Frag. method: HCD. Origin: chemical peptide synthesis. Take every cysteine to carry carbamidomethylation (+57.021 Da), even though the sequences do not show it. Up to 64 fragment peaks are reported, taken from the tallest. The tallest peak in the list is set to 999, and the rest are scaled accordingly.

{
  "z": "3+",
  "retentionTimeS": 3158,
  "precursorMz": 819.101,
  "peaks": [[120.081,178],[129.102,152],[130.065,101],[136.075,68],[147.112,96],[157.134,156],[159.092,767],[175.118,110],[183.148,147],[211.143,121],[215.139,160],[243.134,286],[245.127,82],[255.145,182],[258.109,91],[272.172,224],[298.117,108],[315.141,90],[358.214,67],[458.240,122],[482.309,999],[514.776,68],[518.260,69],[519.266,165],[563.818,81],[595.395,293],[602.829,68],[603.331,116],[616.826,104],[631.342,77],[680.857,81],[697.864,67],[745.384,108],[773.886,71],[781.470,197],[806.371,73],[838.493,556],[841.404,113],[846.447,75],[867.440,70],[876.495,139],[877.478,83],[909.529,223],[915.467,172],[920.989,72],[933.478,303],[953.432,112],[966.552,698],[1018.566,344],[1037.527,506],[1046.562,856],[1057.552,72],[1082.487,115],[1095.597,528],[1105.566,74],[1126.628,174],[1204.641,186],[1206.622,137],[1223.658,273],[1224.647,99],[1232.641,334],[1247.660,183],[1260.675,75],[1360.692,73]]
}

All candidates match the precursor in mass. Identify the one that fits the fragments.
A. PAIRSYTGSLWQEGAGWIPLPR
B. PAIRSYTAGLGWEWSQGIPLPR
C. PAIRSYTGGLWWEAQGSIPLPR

Choice A (PAIRSYTGSLWQEGAGWIPLPR). The counts of b and y ions that match are 18 for A, 4 for B and 5 for C.

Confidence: very strong, 99%
Assigned peaks: imm(Y) 136.075 | imm(W) 159.092 | y1 175.118 | int IP-CO 183.148 | int IP 211.143 | y2-NH3 255.145 | int QE 258.109 | y2 272.172 | b9-H2O(2+) 458.240 | y4 482.309 | b10-H2O(2+) 514.776 | y5 595.395 | y11-H2O(2+) 603.331 | b11(2+) 616.826 | b12(2+) 680.857 | b14(2+) 773.886 | y6 781.470 | y7 838.493 | b8 846.447 | y8 909.529 | b9-H2O 915.467 | b9 933.478 | y9 966.552 | a10 1018.566 | b10 1046.562 | y10 1095.597 | a11 1204.641 | y11-NH3 1206.622 | y11 1223.658 | b11 1232.641 | b12 1360.692